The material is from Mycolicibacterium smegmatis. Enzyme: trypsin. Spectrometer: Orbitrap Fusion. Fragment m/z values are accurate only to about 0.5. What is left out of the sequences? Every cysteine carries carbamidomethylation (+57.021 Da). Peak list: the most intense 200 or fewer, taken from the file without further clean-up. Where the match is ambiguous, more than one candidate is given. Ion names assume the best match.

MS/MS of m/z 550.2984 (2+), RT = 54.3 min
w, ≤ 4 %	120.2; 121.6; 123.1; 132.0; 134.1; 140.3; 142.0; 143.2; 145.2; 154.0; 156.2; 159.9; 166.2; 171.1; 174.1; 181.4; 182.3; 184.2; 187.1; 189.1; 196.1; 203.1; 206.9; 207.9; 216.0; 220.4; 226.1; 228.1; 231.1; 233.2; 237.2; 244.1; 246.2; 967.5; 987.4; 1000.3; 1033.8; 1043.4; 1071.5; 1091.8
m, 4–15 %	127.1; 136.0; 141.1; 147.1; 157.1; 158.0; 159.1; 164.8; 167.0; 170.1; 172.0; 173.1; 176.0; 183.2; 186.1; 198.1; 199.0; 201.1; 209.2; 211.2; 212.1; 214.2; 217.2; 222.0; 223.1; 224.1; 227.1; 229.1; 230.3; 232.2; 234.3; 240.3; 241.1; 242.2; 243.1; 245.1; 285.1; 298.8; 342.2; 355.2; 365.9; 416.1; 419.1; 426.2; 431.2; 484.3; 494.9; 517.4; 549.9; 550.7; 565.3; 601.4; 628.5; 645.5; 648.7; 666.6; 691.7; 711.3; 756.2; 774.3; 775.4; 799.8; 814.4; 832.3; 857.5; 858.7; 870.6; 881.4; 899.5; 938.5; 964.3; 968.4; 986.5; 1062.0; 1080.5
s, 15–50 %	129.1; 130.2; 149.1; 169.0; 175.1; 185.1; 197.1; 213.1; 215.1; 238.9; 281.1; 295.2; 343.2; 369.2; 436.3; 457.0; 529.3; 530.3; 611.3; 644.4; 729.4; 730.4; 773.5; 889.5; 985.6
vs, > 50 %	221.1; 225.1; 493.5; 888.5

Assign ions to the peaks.
175.1 [y1+], 343.2 [y3+], 529.3 [y4+], 628.5 [y5+], 729.4 [y6+], 857.5 [y8+], 243.1 [b2+], 157.1 [y1-H2O+], 229.1 [y2-NH3+], 611.3 [y5-NH3+], 711.3 [y6-H2O+], 225.1 [b2-H2O+], 215.1 [a2+], 159.1 [W immonium], 530.3 [y4+ isotope], 858.7 [y8+ isotope]

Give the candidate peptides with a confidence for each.
* ELGATVWPAR - 99%

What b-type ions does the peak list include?
b2.

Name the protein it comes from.
Glycerol operon regulatory protein (MSMEG_2125, A0QU95), residues 237 to 246; it is shared, with other genes numbering 1.